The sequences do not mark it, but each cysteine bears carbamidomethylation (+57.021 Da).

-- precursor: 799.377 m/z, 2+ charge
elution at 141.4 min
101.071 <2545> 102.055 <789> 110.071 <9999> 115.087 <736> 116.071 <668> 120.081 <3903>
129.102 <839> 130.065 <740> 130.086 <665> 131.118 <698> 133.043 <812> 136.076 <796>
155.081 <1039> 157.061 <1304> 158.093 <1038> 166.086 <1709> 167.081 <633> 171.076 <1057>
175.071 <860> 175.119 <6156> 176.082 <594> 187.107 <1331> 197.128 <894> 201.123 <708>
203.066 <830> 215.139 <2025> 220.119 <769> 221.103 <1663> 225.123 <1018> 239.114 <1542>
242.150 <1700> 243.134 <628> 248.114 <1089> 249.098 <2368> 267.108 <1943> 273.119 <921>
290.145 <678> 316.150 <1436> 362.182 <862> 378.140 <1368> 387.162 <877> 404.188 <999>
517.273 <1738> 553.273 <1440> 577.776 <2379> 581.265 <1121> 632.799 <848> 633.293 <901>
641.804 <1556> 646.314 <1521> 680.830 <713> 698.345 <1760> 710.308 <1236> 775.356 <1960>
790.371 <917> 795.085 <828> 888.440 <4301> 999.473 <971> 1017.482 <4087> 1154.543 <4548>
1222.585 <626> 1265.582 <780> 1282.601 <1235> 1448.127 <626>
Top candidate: SDIQHELEELNDR - firm, 99%
Elemental formula: C65H104N20O27 | Monoisotopic mass: 1596.7380 Da | Explained intensity: 72% | Bonds covered: 11 of 12 | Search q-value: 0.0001 | Measured neutral mass: 1596.739 Da | Order not fixed by the main ion series: S1-D2
Matched peaks: 101.071 (immonium Q) | 102.055 (immonium E) | 110.071 (immonium H) | 158.093 (y1-17) | 175.071 (a2) | 175.119 (y1) | 203.066 (b2) | 215.139 (int EL-28) | 225.123 (int EL-18) | 239.114 (int HE-28) | 242.150 (int IQ) | 243.134 (int EL) | 249.098 (int HE-18) | 267.108 (int HE) | 273.119 (y2-17) | 290.145 (y2) | 316.150 (b3) | 387.162 (y3-17) | 404.188 (y3) | 517.273 (y4) | 553.273 (a5) | 577.776 (y9^2) | 581.265 (b5) | 632.799 (y10-18^2) | 633.293 (y10-17^2) | 641.804 (y10^2) | 646.314 (y5) | 698.345 (y11^2) | 710.308 (b6) | 775.356 (y6) | 790.371 (precursor-18^2) | 888.440 (y7) | 999.473 (y8-18) | 1017.482 (y8) | 1154.543 (y9) | 1265.582 (y10-17) | 1282.601 (y10)

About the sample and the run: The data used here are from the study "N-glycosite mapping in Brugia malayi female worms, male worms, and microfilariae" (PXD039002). The sample originates from Brugia malayi. The sample: material: whole worms; time: adult male; treatment: PNGase F deglycosylation in 18O water; extract: total tryptic peptides (no enrichment). Proteins were digested with trypsin. Instrument = Q Exactive.